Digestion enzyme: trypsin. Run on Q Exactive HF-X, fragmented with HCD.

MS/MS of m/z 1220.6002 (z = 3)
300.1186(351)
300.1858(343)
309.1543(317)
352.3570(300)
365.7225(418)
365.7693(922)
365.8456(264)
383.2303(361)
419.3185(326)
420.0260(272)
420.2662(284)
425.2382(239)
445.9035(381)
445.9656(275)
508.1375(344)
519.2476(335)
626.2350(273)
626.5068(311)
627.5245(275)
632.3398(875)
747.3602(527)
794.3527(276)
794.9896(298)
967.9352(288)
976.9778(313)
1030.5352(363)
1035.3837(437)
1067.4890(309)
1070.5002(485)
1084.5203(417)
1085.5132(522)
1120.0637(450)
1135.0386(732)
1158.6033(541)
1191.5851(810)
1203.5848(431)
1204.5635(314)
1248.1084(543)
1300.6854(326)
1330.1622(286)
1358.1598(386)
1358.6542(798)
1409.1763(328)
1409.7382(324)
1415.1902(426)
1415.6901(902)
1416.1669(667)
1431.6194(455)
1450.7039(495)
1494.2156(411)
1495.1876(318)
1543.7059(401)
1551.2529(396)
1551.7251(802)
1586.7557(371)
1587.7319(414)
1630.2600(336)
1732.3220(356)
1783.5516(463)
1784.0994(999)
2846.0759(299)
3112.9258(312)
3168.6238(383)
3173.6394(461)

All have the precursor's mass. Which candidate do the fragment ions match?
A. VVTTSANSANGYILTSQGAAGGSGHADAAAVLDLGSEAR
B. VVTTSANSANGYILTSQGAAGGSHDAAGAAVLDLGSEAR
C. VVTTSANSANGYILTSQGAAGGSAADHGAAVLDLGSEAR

The answer is VVTTSANSANGYILTSQGAAGGSHDAAGAAVLDLGSEAR, option B.

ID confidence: 0.99
Fragment annotation: 300.1858 (b3), 383.2303 (b4-H2O), 519.2476 (y5), 632.3398 (y6), 747.3602 (y7), 976.9778 (y22^2), 1030.5352 (y10), 1084.5203 (y24^2), 1135.0386 (y25^2), 1158.6033 (y12), 1191.5851 (y26^2), 1248.1084 (y27^2), 1300.6854 (y14), 1358.1598 (y29^2), 1358.6542 (y29^2 isotope), 1415.1902 (y30^2), 1415.6901 (y15), 1450.7039 (y31^2), 1494.2156 (y32^2), 1551.2529 (y33^2), 1586.7557 (y34^2), 1630.2600 (y35^2)